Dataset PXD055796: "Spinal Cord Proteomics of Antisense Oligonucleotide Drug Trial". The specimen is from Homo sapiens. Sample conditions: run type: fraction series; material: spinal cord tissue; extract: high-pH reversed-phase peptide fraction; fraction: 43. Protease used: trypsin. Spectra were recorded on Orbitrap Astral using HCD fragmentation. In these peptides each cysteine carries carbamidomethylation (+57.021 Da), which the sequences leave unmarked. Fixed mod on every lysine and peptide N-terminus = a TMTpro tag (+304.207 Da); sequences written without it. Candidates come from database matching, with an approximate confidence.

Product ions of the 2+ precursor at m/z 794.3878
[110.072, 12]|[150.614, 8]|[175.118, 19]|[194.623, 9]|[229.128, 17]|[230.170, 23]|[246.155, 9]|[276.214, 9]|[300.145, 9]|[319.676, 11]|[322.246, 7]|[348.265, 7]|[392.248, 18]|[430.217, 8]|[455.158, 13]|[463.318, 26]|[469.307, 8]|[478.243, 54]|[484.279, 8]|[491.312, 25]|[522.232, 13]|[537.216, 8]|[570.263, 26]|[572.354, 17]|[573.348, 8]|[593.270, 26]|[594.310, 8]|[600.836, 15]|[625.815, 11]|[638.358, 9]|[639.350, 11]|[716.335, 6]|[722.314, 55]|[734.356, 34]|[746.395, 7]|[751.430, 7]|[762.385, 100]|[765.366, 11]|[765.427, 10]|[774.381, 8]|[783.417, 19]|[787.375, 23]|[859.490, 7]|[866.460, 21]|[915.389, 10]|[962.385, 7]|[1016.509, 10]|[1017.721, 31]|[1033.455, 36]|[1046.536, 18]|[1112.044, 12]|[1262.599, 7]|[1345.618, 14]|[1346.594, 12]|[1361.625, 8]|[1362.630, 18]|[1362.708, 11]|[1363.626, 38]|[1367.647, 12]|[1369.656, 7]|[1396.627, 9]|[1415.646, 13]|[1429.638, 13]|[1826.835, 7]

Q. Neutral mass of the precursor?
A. Result 1586.761 Da; calc: (m/z − 1.00728) × 2.

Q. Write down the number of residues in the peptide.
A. The peptide has 11 residues.

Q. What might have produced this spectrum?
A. SVM[Oxidation]IDEDMTAR, probability 0.99

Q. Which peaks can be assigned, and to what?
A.
175.118 → y1
229.128 → y2-NH3
246.155 → y2
392.248 → b1
463.318 → a2
478.243 → y4
491.312 → b2
593.270 → y5
638.358 → b3
722.314 → y6
751.430 → b4
762.385 → precursor-CH4SO(2+)
866.460 → b5
1033.455 → y9-CH4SO
1046.536 → b7-CH4SO

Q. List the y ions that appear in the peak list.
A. y1, y2, y4, y5 and y6.

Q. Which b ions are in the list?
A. b1, b2, b3, b4 and b5.

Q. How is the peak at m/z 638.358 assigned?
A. The peak at m/z 638.358 is assigned to b3, which represents the first 3 residues (SVM), charge 1+.

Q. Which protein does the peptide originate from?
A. Scaffold protein ILK (ILK, Q13418), residues 324 to 334.